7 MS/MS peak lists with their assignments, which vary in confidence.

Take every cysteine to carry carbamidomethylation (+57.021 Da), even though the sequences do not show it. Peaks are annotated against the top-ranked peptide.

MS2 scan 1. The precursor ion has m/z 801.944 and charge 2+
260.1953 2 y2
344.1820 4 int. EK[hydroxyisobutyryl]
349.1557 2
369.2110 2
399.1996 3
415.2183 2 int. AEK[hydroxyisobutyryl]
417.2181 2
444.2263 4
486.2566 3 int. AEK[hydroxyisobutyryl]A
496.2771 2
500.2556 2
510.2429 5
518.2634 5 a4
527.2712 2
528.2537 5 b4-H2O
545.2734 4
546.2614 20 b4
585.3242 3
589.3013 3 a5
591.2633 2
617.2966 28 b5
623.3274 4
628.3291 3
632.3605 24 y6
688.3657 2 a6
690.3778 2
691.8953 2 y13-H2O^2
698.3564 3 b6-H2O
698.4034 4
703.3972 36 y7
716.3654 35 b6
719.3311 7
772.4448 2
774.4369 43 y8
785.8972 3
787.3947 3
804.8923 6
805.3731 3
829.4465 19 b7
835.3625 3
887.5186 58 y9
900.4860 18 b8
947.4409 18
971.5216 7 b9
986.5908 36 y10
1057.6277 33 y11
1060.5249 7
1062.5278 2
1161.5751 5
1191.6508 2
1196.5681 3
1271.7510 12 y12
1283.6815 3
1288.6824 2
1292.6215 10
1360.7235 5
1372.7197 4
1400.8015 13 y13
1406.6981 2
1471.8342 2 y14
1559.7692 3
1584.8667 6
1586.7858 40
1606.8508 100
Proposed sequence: MAEK[hydroxyisobutyryl]AVLAAN[Deamidated]GSILK
Chance of being right: 90%
Cleavages seen: 10 of 14; Observed mass: 1601.873 Da

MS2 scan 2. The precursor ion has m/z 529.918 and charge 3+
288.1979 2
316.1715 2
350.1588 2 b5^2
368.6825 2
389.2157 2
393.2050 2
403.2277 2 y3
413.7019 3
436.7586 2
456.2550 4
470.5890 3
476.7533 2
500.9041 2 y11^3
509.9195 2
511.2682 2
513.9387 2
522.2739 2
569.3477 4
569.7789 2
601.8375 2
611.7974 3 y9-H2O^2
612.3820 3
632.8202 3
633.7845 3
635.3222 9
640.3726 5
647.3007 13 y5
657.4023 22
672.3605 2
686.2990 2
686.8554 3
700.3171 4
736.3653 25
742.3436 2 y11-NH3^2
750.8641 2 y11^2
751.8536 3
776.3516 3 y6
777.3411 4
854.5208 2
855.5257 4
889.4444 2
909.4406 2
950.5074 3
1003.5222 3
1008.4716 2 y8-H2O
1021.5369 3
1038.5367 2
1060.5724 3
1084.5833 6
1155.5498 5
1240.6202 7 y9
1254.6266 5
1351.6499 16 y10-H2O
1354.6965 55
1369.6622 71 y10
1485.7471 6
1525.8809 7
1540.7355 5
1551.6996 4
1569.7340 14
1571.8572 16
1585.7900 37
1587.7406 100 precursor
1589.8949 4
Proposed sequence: SMEK[hydroxyisobutyryl]HIEEDEVR
Chance of being right: 85%
Cleavages seen: 7 of 11; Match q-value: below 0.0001; Observed mass: 1586.732 Da

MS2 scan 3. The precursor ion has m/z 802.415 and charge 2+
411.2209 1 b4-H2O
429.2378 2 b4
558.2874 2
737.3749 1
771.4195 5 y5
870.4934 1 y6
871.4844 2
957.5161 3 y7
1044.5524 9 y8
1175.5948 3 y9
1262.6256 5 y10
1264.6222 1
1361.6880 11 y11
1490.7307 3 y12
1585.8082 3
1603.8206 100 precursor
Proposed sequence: IEVSMSSVK[hydroxyisobutyryl]CLHK
Chance of being right: 85%
Cleavages seen: 8 of 12; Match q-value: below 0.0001; Observed mass: 1602.815 Da

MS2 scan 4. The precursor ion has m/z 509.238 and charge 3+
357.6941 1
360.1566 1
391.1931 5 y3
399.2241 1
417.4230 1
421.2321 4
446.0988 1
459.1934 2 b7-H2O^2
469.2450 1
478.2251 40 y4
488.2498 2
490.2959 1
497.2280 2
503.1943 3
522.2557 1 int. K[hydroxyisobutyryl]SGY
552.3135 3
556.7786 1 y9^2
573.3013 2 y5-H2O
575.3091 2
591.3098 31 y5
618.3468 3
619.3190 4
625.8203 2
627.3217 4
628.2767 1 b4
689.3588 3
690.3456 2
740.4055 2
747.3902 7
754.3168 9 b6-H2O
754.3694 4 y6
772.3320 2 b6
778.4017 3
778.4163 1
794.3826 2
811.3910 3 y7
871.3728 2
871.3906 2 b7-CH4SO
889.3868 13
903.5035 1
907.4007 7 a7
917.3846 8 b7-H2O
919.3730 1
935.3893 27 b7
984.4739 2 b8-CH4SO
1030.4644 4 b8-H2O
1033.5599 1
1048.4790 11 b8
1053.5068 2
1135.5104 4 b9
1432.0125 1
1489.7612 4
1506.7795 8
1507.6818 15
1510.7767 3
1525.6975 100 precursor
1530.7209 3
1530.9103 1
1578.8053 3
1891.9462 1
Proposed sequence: EM[Oxidation]HK[hydroxyisobutyryl]SGYLSSER
Chance of being right: 90%
Cleavages seen: 7 of 11; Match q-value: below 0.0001; Observed mass: 1524.692 Da

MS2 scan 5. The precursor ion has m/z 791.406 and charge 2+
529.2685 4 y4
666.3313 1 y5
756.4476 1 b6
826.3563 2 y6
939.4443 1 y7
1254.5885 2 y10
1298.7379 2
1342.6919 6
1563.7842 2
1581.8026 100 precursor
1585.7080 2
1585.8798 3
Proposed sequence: LK[hydroxyisobutyryl]SLDICHPQER
Chance of being right: 40%
Observed mass: 1580.797 Da

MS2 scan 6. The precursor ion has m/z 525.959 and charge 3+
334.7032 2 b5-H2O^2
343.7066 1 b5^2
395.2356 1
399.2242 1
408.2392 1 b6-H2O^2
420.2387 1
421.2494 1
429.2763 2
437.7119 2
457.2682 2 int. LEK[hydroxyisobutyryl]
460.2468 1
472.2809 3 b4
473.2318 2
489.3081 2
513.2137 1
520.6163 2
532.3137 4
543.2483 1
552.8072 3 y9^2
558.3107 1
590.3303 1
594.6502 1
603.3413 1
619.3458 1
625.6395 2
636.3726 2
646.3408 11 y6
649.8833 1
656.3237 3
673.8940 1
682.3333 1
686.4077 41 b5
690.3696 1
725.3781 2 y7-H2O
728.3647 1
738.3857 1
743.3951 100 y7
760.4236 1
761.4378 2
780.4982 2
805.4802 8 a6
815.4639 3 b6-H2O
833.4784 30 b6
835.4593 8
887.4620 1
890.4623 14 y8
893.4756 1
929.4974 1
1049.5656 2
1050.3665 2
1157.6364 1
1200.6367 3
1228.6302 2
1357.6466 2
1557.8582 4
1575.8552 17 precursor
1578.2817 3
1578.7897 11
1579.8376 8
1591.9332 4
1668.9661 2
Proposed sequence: TKLEK[hydroxyisobutyryl]FPDLAAEK
Chance of being right: 40%
Observed mass: 1574.855 Da

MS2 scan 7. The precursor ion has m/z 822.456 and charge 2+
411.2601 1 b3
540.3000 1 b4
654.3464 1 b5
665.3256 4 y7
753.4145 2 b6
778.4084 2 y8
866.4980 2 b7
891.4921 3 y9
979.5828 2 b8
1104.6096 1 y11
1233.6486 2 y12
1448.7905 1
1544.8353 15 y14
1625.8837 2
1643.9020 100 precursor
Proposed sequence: VPK[hydroxyisobutyryl]ENVLIGEGAGFK
Chance of being right: 85%
Cleavages seen: 7 of 14; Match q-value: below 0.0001; Observed mass: 1642.897 Da

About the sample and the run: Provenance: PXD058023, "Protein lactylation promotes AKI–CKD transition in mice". Source organism: Mus musculus. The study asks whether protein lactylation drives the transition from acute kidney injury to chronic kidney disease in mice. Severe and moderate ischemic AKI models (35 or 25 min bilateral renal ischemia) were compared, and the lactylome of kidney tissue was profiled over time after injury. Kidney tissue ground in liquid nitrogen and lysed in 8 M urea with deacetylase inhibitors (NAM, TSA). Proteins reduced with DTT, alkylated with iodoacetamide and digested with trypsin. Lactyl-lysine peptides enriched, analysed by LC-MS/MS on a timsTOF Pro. Protein digestion was performed with trypsin. Data acquired on timsTOF Pro. Fragment m/z values are singly charged equivalents where a charge could be assigned, and as recorded otherwise.